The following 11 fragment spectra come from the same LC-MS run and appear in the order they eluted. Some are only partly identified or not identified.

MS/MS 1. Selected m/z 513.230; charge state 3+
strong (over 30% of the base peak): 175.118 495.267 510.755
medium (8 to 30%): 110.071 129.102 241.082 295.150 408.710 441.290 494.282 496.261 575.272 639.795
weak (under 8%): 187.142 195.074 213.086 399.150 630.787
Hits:
1. EEEEGFVRC[+57.0215]PER with an M+1 precursor - 90%
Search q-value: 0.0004
Peak assignments: 175.118 -> y_1; 241.082 -> b_2-H2O; 408.710 -> y_6^2+; 510.755 -> y_8^2+; 575.272 -> y_9^2+; 630.787 -> y_10-H2O^2+; 639.795 -> y_10^2+

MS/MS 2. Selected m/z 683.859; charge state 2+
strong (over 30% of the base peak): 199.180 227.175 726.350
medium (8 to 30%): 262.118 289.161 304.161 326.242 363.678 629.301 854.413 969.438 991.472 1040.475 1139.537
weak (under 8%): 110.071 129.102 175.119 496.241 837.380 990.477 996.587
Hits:
1. LLVADQPPQDNR with an M+1 precursor - 99%
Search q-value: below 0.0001
Peak assignments: 175.119 -> y_1; 199.180 -> a_2; 227.175 -> b_2; 289.161 -> y_2; 326.242 -> b_3; 363.678 -> y_6^2+; 629.301 -> y_5; 726.350 -> y_6; 837.380 -> y_7-NH3; 854.413 -> y_7; 969.438 -> y_8; 1040.475 -> y_9; 1139.537 -> y_10

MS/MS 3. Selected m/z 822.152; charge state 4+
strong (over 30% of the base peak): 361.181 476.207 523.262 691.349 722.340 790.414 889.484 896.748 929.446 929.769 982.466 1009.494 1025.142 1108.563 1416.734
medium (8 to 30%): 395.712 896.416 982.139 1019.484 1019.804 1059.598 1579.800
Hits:
1. VLESAVANAEHNEGADVDDLKVSTVFVN[+0.9840]EGR - 90%
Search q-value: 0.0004
Peak assignments: 361.181 -> y_3; 476.207 -> y_4; 722.340 -> y_6; 790.414 -> y_14^2+; 896.416 -> y_25^3+; 896.748 -> y_25^3+ isotope; 929.446 -> y_26^3+; 982.139 -> y_28^3+; 982.466 -> y_28^3+ isotope; 1009.494 -> y_9; 1025.142 -> y_29^3+; 1108.563 -> y_10; 1579.800 -> y_14

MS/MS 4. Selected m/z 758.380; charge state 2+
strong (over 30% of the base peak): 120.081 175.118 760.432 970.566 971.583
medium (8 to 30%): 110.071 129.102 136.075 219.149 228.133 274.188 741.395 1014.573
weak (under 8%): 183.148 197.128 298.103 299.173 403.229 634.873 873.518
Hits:
1. EADDNPLPFIEVR with an M+1 precursor - 99%
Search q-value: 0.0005
Peak assignments: 120.081 -> imm F; 175.118 -> y_1; 274.188 -> y_2; 298.103 -> b_3-H2O; 403.229 -> y_3; 760.432 -> y_6; 873.518 -> y_7; 970.566 -> y_8

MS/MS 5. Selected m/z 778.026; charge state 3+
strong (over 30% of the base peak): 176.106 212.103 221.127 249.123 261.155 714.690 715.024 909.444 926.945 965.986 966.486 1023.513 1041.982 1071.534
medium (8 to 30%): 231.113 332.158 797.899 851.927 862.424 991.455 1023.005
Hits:
1. FTTEEEVDYAAQEVC[+57.0215]KAVNK with an M+1 precursor - 45%
2. FTTEEEVDYAAQKVC[+57.0215]EAVNK with an M+1 precursor - 45%
The fragments do not clearly separate these candidates.
Peak assignments, assuming the first: 221.127 -> a_2; 231.113 -> b_2-H2O; 249.123 -> b_2; 261.155 -> y_2; 332.158 -> b_3-H2O; 797.899 -> y_14^2+; 862.424 -> y_15^2+; 926.945 -> y_16^2+; 991.455 -> y_17^2+; 1041.982 -> y_18^2+

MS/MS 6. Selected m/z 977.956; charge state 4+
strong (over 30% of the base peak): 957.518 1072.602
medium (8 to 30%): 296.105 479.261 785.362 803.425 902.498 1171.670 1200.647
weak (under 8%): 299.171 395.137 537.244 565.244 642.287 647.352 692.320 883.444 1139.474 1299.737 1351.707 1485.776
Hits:
1. C[+57.0215]YAGIYQATIEDC[+57.0215]KVN[+0.9840]GAFDPTTMGSVPNVGLMAQK with an M+1 precursor - 45%
2. C[+57.0215]YAGIYQATIEDC[+57.0215]KVNGAFDPTTMGSVPNVGLMAQK with an M+2 precursor - 10%
The 1 Da shift has two readings: isotope or deamidation.
Peak assignments, assuming the first: 296.105 -> a_2; 395.137 -> b_3; 479.261 -> y_9^2+; 537.244 -> a_5; 565.244 -> b_5; 647.352 -> y_6; 957.518 -> y_9; 1139.474 -> b_20^2+; 1200.647 -> y_12

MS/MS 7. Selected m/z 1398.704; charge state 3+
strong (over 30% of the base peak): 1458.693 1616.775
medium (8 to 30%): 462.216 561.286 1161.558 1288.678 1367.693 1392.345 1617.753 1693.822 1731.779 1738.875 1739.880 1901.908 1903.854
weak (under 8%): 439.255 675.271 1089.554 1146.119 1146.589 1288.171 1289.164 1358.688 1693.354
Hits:
1. GQNAQAQGVYEQALKAFPIMPGLYDGMAEVLVAQGDTRR with an M+1 precursor - 40%
2. FVDEPC[+57.0215]LRIDQGRHPVVEQVLSTPFVANDLGLDNSTR - 5%
The fragments do not clearly separate these candidates.
Peak assignments, assuming the first: 1146.589 -> y_21^2+; 1392.345 -> parent-H2O^3+; 1458.693 -> b_14; 1739.880 -> y_32-NH3^2+

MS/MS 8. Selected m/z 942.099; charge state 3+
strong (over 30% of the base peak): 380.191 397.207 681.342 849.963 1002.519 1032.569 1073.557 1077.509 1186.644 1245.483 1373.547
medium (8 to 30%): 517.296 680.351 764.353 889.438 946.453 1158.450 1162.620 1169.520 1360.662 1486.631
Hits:
1. IYANEGVAQMLFLQSDEEC[+57.0215]EVSYK with an M+1 precursor - 90%
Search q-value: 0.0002
Peak assignments: 397.207 -> y_3; 946.453 -> b_9; 1077.509 -> b_10; 1158.450 -> y_9; 1245.483 -> y_10; 1373.547 -> y_11; 1486.631 -> y_12

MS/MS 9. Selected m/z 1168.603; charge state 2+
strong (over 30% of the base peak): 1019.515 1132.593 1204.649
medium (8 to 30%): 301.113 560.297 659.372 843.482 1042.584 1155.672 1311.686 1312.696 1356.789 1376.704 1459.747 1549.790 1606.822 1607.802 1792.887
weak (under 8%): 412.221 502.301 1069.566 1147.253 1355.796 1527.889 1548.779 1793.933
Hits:
1. LAGTSLWFNNVLPEYQAVNAK with an M+1 precursor - 90%
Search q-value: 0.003
Peak assignments: 412.221 -> b_5-H2O; 502.301 -> y_5; 1019.515 -> y_9; 1132.593 -> y_10; 1459.747 -> y_13; 1606.822 -> y_14; 1792.887 -> y_15

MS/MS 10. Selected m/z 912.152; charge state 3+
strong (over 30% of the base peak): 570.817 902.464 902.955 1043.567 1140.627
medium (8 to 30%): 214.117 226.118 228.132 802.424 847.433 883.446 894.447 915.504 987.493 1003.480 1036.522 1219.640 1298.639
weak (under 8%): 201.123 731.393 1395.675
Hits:
1. VNLSIGLYYDEAGVVPQLAAVDAVEK with an M+1 precursor - 75%
2. VNLSIGLYYDEAGVVPQLAAVGEVEK with an M+1 precursor - 15%
The fragments do not clearly separate these candidates.
Peak assignments, assuming the first: 201.123 -> LS internal; 214.117 -> b_2; 226.118 -> PQ internal; 228.132 -> NL internal; 570.817 -> y_11^2+; 731.393 -> y_7; 802.424 -> y_8; 847.433 -> y_17-NH3^2+; 915.504 -> y_9; 1043.567 -> y_10; 1140.627 -> y_11; 1395.675 -> b_13

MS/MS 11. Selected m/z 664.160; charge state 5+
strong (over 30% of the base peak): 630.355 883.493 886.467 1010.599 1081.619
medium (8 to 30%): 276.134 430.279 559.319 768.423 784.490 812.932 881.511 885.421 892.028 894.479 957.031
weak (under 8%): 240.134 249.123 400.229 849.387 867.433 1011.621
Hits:
1. QLETLANDIGVTFFPSDISQKPVAIAEAAIR with an M+2 precursor - 60%
Peak assignments: 249.123 -> TF internal; 430.279 -> y_4; 559.319 -> y_5; 630.355 -> y_6; 867.433 -> b_8-H2O; 883.493 -> y_17^2+; 885.421 -> b_8; 957.031 -> y_18^2+; 1010.599 -> y_10

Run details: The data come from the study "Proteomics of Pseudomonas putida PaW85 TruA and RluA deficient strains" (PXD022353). Sample source (organism): Pseudomonas putida KT2440. Recorded for this sample: strain: PaW85 (KT2440 isogenic); material: whole cells; genotype: rluA deletion; medium: M9 glucose + casamino acids; time: mid-log phase. The digesting enzyme was trypsin. Tandem mass spectra were obtained on LTQ Orbitrap XL.